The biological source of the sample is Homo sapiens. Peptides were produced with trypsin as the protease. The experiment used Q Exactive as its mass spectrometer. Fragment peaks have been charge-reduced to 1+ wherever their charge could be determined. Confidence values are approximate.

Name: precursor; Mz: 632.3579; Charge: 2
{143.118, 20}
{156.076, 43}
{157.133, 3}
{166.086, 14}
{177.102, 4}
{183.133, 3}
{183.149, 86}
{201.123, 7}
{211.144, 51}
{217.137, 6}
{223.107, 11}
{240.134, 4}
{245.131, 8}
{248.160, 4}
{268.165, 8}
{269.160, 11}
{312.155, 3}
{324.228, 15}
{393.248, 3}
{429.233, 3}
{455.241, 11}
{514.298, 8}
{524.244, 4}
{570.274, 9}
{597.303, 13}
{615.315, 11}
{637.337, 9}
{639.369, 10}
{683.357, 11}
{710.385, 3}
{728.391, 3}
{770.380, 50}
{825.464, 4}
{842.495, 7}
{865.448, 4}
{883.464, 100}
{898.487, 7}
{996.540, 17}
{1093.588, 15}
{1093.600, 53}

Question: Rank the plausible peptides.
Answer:
- GIPILSLDWLH: 99%

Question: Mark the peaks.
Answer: a2 143.118; y1 156.076; int(IP-CO) 183.149; int(LS) 201.123; int(IP) 211.144; b3 268.165; y2 269.160; int(IPI) 324.228; int(LSLD) 429.233; y3 455.241; int(PILSLD) 639.369; y6 770.380; y7-H2O 865.448; y7 883.464; y8 996.540; y9 1093.600

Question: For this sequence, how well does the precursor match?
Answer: The calculated m/z equals 632.3584; accordingly, the error equals -0.8 ppm.

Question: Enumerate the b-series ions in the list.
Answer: b3.

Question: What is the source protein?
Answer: Mediator of DNA damage checkpoint protein 1 (MDC1, Q14676), residues 1944 to 1954.